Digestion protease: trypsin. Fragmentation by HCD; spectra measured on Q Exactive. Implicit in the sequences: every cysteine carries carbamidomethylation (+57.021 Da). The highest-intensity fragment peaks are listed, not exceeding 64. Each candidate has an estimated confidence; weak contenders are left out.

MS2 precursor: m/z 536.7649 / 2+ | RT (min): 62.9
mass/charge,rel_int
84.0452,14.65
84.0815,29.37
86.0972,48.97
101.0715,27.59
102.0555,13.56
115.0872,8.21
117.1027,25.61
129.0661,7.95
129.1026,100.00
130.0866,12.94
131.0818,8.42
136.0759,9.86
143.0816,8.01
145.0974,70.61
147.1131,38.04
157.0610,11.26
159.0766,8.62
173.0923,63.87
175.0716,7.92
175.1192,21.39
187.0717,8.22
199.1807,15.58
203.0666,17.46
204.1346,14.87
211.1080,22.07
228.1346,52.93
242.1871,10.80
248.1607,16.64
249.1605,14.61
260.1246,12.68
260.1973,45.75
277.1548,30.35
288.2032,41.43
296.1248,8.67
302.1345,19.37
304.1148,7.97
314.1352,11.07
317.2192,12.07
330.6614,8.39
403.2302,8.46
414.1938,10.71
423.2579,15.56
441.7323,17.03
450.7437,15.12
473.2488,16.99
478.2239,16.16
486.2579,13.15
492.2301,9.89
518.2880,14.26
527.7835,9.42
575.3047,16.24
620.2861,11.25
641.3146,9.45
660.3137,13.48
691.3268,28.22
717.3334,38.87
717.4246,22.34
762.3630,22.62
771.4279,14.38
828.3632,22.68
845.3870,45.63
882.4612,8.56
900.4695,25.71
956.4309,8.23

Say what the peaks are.
175.1192 is y1 +R, 288.2032 is y2 +L, 403.2302 is y3 +D, 660.3137 is y5 +PC, 330.6614 is y5++, 717.3334 is y6 +G, 845.3870 is y7 +Q, 228.1346 is b2 +VQ, 828.3632 is y7-NH3, 414.1938 is y7-H2O++, 956.4309 is y8-NH3, 478.2239 is y8-H2O++, 211.1080 is b2-NH3, 84.0452 is imm Q-NH3, 86.0972 is imm L/I, 101.0715 is imm Q

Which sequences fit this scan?
VQQGPCDLR
Match probability: 0.99

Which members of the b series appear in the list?
b2.